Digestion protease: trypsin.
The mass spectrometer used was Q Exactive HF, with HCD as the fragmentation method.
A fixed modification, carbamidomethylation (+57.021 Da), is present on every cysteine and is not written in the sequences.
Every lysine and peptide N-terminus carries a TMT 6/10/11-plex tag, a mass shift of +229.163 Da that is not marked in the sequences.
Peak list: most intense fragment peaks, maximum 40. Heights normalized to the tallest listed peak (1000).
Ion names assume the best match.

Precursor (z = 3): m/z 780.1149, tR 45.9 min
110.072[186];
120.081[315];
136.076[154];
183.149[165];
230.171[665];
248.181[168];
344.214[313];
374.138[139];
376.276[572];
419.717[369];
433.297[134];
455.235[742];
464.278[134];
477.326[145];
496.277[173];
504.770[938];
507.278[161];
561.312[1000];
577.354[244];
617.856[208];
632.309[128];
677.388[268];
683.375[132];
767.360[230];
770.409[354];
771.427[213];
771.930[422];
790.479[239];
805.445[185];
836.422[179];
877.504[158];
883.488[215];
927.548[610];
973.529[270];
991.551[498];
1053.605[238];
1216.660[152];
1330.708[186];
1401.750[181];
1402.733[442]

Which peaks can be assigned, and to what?
immonium H = 110.072, tag ion = 230.171, y1 = 376.276, b6^2+ = 419.717, y2 = 433.297, b7^2+ = 455.235, y8-64^2+ = 464.278, y8^2+ = 496.277, b8^2+ = 504.770, b9^2+ = 561.312, y4 = 577.354, b10^2+ = 617.856, y8-64 = 927.548, y8-18 = 973.529, y8 = 991.551

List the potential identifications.
VGEGEHAVLLLPGM[+15.9949]LGSGK [0.99]
Probable co-eluting peptide: NYGLLSCFK, charge 2, m/z 780.44; its peaks: b2 = 507.278, b4 = 677.388, y3 = 683.375, y4 = 770.409, b6 = 877.504, y5 = 883.488, y7 = 1053.605, y8 = 1216.660